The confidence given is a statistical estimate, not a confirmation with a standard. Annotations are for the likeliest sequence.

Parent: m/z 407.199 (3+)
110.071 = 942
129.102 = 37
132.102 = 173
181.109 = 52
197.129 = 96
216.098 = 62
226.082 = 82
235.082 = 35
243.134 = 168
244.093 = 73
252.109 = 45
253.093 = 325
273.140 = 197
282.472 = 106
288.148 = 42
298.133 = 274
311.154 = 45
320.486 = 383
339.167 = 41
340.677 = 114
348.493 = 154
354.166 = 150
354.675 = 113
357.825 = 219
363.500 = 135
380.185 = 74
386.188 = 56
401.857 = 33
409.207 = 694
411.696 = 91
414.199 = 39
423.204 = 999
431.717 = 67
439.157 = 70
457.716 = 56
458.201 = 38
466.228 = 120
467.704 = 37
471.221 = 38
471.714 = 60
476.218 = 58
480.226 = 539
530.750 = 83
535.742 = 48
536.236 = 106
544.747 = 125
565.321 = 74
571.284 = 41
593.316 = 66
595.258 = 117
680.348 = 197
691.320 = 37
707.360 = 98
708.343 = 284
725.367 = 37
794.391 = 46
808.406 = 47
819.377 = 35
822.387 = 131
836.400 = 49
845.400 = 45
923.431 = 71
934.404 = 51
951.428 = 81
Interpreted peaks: 423.20 -> b7^2, 110.07 -> Imm-H, 480.23 -> b8^2, 253.09 -> b2, 708.34 -> b6, 298.13 -> b5^2, 680.35 -> a6, 132.10 -> y1, 243.13 -> y2-H2O, 544.75 -> b9^2, 595.26 -> b5, 354.68 -> b6^2, 536.24 -> b9-NH3^2, 226.08 -> int NE-H2O, 244.09 -> int NE, 439.16 -> b4, 216.10 -> int NE-CO, 471.71 -> b8-NH3^2, 535.74 -> b9-H2O^2, 845.40 -> b7, 252.11 -> int HN, 414.20 -> b7-H2O^2, 458.20 -> int DADR, 471.22 -> b8-H2O^2, 691.32 -> b6-NH3, 235.08 -> b2-H2O
Matches: {"HDADRIHNEL": "very strong, 99%"}
Elemental formula: C50H78N18O18
Explained intensity: 56%
Cleavages seen: 7 of 9
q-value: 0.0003

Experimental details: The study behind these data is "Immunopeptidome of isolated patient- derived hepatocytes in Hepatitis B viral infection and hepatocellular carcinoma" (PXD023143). The sample originates from Homo sapiens. Recorded for this sample: extract: HLA-I bound peptides (immunoprecipitation). Was there a digestion step? No, the peptides were measured without protease treatment. Which instrument and fragmentation? Orbitrap Fusion Lumos and HCD.